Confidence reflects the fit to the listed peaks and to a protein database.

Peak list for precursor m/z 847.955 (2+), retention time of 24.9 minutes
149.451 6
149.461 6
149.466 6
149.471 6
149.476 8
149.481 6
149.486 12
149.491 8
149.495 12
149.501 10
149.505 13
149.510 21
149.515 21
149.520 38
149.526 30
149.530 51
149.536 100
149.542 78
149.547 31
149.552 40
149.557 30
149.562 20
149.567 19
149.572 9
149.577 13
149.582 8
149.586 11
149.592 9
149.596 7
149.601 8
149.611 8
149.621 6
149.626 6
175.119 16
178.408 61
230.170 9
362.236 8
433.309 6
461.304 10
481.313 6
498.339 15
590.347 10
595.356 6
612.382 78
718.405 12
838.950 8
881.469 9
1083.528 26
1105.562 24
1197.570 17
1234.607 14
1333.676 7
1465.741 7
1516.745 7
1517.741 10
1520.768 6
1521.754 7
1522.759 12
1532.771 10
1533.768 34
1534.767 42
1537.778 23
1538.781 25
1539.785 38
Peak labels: 175.12 -> y(1) | 362.24 -> b(1) | 433.31 -> a(2) | 461.30 -> b(2) | 481.31 -> y(4)-NH3 | 498.34 -> y(4) | 590.35 -> b(3) | 595.36 -> y(5)-NH3 | 612.38 -> y(5) | 718.41 -> b(5) | 838.95 -> precursor-H2O++ | 881.47 -> b(6) | 1083.53 -> b(8) | 1105.56 -> y(10) | 1197.57 -> b(9) | 1234.61 -> y(11) | 1333.68 -> y(12)
Proposed peptide: (tmtpro)-GVEGAYSDNPIIR
How sure: firm
Mods: a TMTpro tag on the N-terminus | Bond coverage: 8 of 12 | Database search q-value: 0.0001 | Source protein: N-acetylglucosamine-1-phosphotransferase subunits alpha/beta (GNPTAB, Q3T906) | Taxon: Homo sapiens | Measured neutral mass: 1693.895 Da

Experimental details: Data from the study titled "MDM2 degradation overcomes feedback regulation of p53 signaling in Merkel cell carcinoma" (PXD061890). The sample comes from Homo sapiens. The peptides result from digestion with trypsin. MS instrument: Orbitrap Fusion Lumos | fragmentation: HCD.